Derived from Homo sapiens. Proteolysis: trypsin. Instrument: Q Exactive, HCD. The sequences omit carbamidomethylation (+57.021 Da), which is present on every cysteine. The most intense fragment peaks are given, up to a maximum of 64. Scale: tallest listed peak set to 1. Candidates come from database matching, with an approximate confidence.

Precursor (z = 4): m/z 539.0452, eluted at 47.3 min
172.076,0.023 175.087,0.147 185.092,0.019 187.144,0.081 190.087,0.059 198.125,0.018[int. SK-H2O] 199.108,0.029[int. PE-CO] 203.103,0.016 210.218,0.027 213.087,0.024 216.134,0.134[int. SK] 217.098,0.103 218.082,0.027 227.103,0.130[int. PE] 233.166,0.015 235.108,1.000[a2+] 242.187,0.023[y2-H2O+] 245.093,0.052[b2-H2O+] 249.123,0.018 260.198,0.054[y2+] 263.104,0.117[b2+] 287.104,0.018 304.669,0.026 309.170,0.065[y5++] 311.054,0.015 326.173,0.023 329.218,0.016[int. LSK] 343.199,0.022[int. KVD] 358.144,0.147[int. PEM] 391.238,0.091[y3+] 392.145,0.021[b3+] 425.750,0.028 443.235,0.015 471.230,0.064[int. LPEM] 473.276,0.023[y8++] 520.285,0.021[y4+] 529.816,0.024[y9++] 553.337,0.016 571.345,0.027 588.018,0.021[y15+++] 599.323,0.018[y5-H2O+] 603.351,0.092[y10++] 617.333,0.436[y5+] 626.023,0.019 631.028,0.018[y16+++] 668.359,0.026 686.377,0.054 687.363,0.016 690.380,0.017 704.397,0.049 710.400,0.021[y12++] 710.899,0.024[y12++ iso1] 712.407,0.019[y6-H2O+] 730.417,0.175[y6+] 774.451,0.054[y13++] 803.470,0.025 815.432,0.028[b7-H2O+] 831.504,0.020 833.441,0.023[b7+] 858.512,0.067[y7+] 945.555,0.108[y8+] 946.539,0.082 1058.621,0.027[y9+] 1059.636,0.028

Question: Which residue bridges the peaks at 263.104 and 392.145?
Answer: Observed 129.041, residue mass 129.043, matched to glutamate (E).

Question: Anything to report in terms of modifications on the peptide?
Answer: No modifications to list.

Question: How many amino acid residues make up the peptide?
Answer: It contains 18 residues.

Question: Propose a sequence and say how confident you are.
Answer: DFETLKVDFLSKLPEMLK
P(correct): 99%